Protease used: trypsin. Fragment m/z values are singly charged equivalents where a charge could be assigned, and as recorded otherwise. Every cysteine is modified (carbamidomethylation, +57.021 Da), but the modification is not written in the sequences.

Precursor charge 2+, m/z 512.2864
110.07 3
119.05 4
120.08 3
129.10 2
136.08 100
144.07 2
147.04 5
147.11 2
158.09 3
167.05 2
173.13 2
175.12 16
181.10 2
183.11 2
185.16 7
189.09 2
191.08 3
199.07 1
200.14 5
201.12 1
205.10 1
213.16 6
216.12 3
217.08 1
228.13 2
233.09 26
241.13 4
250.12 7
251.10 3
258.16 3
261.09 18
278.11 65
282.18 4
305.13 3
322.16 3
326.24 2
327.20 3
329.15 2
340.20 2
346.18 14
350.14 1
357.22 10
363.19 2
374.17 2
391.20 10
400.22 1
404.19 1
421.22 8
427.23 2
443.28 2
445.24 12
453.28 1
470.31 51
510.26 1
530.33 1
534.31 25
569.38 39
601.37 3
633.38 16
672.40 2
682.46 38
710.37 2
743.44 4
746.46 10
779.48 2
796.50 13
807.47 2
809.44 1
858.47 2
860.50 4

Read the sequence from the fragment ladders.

The neutral mass is 1022.558 Da for the 2+ precursor at m/z 512.2864.

y fragments, read from the C-terminus, starting with one water and one proton (19.018):
y1 175.12: +156.10 = R
y2 322.16: +147.04 = M(+15.99)
y3 421.22: +99.06 = V
y4 534.31: +113.09 = L/I
y5 633.38: +99.07 = V
y6 746.46: +113.08 = L/I
y7 860.50: +114.04 = N
Subtracting the last y ion from MH+: 163.07 = Y

b series, read from the N-terminus, beginning at a proton (1.007):
b2 278.11: +277.10 = a gap that may be N + Y (this step gives no order)
b3 391.20: +113.09 = L/I

The peptide assignment is YNLVLVM[Oxidation]R, for which the calculated mass is 1022.558 Da. The masses do not tell L from I, so that choice is not read from the ladders.

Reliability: 0.99
Peak identities: 136.08 = immonium Y | 278.11 = b2 | 470.31 = y4-CH4SO | 569.38 = y5-CH4SO | 682.46 = y6-CH4SO | 534.31 = y4 | 261.09 = b2-NH3 | 633.38 = y5 | 175.12 = y1 | 796.50 = y7-CH4SO | 391.20 = b3 | 357.22 = y3-CH4SO | 746.46 = y6 | 421.22 = y3 | 250.12 = a2 | 185.16 = int. LV-CO | 213.16 = int. LV | 200.14 = int. NL-CO | 860.50 = y7 | 258.16 = y2-CH4SO | 327.20 = int. NLV | 322.16 = y2 | 158.09 = y1-NH3 | 305.13 = y2-NH3 | 228.13 = int. NL | 374.17 = b3-NH3 | 326.24 = int. LVL | 404.19 = y3-NH3